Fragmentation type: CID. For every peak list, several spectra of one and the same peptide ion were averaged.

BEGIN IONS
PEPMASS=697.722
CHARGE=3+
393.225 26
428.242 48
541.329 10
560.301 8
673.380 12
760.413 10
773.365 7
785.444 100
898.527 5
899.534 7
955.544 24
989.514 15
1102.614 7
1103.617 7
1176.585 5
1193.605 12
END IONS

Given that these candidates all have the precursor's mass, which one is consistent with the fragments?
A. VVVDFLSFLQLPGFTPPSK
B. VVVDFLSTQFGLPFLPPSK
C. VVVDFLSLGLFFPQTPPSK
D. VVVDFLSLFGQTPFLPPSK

B

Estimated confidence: 99%
Ion assignments:
m/z 393.225: y7^2+
m/z 428.242: y4
m/z 541.329: y5
m/z 560.301: b5
m/z 673.380: b6
m/z 760.413: b7
m/z 785.444: y7
m/z 898.527: y8
m/z 955.544: y9
m/z 989.514: b9
m/z 1102.614: y10
m/z 1103.617: y10 isotope
m/z 1176.585: b11-NH3
m/z 1193.605: b11